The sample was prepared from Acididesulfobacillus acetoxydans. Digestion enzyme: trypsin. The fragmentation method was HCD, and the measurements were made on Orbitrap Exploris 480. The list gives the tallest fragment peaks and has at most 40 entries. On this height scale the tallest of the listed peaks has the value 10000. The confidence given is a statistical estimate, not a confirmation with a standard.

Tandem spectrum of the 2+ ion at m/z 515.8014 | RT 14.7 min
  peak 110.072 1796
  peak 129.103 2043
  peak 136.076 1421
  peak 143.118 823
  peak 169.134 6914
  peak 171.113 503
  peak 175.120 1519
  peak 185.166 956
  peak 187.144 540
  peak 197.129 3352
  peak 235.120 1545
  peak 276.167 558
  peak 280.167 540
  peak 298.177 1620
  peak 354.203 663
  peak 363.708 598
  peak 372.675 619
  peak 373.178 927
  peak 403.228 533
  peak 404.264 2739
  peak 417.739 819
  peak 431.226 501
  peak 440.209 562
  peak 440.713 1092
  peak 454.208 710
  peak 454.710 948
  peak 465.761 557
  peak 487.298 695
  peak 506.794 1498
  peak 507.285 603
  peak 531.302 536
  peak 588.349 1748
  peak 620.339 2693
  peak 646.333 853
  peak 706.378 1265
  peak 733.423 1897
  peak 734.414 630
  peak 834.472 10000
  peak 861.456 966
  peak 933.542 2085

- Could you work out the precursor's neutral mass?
  1029.588 Da, obtained as 2 × (m/z − 1.00728).

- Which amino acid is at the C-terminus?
  Lysine, written K.

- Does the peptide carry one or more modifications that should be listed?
  No reportable modification.

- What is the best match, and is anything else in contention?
  PVTITDTRK
Estimated probability: 99%

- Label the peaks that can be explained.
  404.264: y3 | 620.339: y5 | 733.423: y6 | 834.472: y7 | 417.739: y7 2+ | 933.542: y8 | 197.129: b2 | 298.177: b3 | 129.103: y1-H2O | 280.167: b3-H2O | 169.134: a2 | 506.794: precursor-H2O 2+ | 507.285: precursor-NH3 2+